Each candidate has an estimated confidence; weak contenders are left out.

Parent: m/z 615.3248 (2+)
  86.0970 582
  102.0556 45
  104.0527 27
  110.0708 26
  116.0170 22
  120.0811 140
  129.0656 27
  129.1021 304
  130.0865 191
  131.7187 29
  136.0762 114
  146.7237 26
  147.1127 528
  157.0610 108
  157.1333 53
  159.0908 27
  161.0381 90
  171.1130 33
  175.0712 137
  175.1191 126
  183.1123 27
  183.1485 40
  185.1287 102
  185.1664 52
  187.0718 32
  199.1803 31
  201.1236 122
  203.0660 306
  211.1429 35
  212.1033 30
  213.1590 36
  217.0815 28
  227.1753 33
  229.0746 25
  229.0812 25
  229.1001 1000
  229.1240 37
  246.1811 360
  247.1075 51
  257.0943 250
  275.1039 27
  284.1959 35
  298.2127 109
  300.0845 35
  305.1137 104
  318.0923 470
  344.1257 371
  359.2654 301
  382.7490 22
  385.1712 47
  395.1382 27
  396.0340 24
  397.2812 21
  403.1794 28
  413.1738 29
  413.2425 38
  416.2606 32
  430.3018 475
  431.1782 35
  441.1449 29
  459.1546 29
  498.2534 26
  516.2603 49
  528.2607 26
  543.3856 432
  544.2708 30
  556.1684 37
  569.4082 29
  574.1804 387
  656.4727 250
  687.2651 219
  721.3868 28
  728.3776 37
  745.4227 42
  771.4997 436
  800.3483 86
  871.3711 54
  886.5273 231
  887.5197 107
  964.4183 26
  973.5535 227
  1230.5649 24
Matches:
* C[Pyro-carbamidomethyl]ISDDLLALVK: likely
Observed mass: 1228.635 Da
Peak annotations: 86.0970 imm. L/I, 116.0170 a1, 129.1021 y1-H2O, 130.0865 y1-NH3, 147.1127 y1, 157.1333 LA-CO internal, 175.0712 SD-CO internal, 183.1123 IS-H2O internal, 185.1287 LA internal, 185.1664 LV-CO internal, 199.1803 LL-CO internal, 201.1236 IS internal, 203.0660 SD internal, 213.1590 LV internal, 227.1753 LL internal, 229.1001 a2, 246.1811 y2, 257.0943 b2, 284.1959 ALV internal, 298.2127 LLA internal, 300.0845 SDD-H2O internal, 318.0923 SDD internal, 344.1257 b3, 359.2654 y3, 397.2812 LALV internal, 413.2425 DLLA internal, 430.3018 y4, 431.1782 ISDD internal, 441.1449 b4-H2O, 459.1546 b4, 543.3856 y5, 556.1684 b5-H2O, 574.1804 b5, 656.4727 y6, 687.2651 b6, 771.4997 y7, 800.3483 b7, 886.5273 y8, 973.5535 y9

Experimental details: Source species: Psylliodes chrysocephalus. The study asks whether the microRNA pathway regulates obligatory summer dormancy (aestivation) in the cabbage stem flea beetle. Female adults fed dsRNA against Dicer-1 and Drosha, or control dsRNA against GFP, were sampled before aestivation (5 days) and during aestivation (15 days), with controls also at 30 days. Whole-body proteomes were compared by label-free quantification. Peptides were produced with trypsin as the protease. Measured on Q Exactive (HCD).